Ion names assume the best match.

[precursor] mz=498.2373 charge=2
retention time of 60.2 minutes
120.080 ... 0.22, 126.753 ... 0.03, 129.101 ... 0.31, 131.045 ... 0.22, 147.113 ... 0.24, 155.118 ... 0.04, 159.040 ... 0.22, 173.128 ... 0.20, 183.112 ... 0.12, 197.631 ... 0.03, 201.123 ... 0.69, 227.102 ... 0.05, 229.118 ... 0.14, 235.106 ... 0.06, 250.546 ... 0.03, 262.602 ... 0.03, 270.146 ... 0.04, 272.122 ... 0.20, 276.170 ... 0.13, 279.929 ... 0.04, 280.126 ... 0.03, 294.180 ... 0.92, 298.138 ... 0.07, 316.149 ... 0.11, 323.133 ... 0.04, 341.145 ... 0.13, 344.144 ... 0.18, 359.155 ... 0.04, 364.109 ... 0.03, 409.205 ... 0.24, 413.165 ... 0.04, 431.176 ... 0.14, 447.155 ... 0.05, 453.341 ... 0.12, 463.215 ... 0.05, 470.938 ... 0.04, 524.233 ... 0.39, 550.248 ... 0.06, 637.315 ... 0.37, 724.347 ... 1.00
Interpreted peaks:
120.080 → immonium F
129.101 → y_1-H2O
131.045 → a_1
147.113 → y_1
159.040 → b_1
173.128 → internal LS-CO
183.112 → internal LS-H2O
201.123 → internal LS
229.118 → internal LD
272.122 → b_2
276.170 → y_2-H2O
294.180 → y_2
298.138 → internal SLD-H2O
316.149 → internal SLD
341.145 → b_3-H2O
344.144 → internal LDD
359.155 → b_3
409.205 → y_3
431.176 → internal SLDD
524.233 → y_4
637.315 → y_5
724.347 → y_6
Best hit: (carb)-DLSLDDFK 90%
Modified residues: carbamylation on the N-terminus; Formula: C43H66N10O17; Calculated mass: 994.4607 Da; Error: -0.7 ppm; Share of listed intensity explained: 89%; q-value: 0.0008; Protein: Thioredoxin-dependent peroxide reductase, mitochondrial (PRDX3, P30048); Location: 84-91; Protein's organism: Homo sapiens; Measured neutral mass: 994.460 Da; Order not fixed by the main ion series: none

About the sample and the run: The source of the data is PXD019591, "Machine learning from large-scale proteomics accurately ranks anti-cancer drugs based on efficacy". The sample analysed here came from Homo sapiens. Sample details: material: cancer cell line. Enzyme: trypsin. The instrument used was Q Exactive Plus.